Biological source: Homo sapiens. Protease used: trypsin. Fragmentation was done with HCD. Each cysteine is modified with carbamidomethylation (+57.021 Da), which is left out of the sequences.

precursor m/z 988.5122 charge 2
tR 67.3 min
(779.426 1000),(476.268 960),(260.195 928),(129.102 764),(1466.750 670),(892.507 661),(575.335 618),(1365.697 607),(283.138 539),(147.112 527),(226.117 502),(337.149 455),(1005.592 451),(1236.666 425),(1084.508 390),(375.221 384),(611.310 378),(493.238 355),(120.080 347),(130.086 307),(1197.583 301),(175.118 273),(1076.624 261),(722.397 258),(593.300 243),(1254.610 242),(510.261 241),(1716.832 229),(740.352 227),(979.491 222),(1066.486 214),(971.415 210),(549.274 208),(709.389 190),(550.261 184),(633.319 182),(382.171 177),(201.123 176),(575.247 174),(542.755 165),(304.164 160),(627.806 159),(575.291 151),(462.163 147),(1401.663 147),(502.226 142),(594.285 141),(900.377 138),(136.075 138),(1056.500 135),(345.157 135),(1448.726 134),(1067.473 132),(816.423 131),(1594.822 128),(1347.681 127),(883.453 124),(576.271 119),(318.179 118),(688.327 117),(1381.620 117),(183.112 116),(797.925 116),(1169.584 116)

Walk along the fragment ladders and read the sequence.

The precursor at m/z 988.5122, charge 2+, has a neutral mass of 1975.010 Da.

Start at 19.018 (water plus a proton) and follow the y series from the C-terminus:
y1 147.112: +128.094 = K
y2 260.195: +113.083 = L/I
y3 375.221: +115.026 = D
y4 476.268: +101.047 = T
y5 575.335: +99.067 = V
y6 722.397: +147.062 = F
y7 779.426: +57.029 = G
y8 892.507: +113.081 = L/I
y9 1005.592: +113.085 = L/I
y10 1076.624: +71.032 = A
y11 1236.666: +160.042 = C(+57.02)
y12 1365.697: +129.031 = E
y13 1466.750: +101.053 = T
Last y -> MH+ (whole peptide): 509.27 = a gap (residues unknown)

b ladder as read from the N-terminus, with a proton (1.007) as the base:
b ion 382.171: +381.164 = a gap (residues unknown)
b ion 510.261: +128.090 = K
b ion 611.310: +101.049 = T
b ion 740.352: +129.042 = E
b ion 900.377: +160.025 = C(+57.02)
b ion 971.415: +71.038 = A
b ion 1084.508: +113.093 = L/I
b ion 1197.583: +113.075 = L/I
b ion 1254.610: +57.027 = G
b ion 1401.663: +147.053 = F

Combined: <gap 381.164>KTECALLGFVTDLK. These steps give only the mass of each gap. L is written for L/I.

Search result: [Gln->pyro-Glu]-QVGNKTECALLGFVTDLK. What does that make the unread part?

- [Gln->pyro-Glu]-QVGN: calculated 381.165, observed 381.164
Its calculated mass is 1975.008 Da, and the precursor gives 1975.010.

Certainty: firm
Labelled peaks: y1+ 147.112 | y2+ 260.195 | y3+ 375.221 | y4+ 476.268 | y5+ 575.335 | y6+ 722.397 | y7+ 779.426 | y8+ 892.507 | y9+ 1005.592 | y10+ 1076.624 | y11+ 1236.666 | y12+ 1365.697 | y13+ 1466.750 | y14+ 1594.822 | y14++ 797.925 | y16++ 883.453 | b4+ 382.171 | b5+ 510.261 | b6+ 611.310 | b7+ 740.352 | b8+ 900.377 | b9+ 971.415 | b10+ 1084.508 | b10++ 542.755 | b11+ 1197.583 | b12+ 1254.610 | b12++ 627.806 | b13+ 1401.663 | b16+ 1716.832 | y1-H2O+ 129.102 | y1-NH3+ 130.086 | y12-H2O+ 1347.681 | y13-H2O+ 1448.726 | b5-NH3+ 493.238 | b6-H2O+ 593.300 | b6-NH3+ 594.285 | b10-H2O+ 1066.486 | b10-NH3+ 1067.473 | a2+ 183.112 | a10+ 1056.500 | a11+ 1169.584 | prec-H2O++ 979.491 | internal VT 201.123 | internal GFV 304.164 | internal LGF 318.179 | internal CAL 345.157 | internal TECA 462.163 | Imm-F 120.080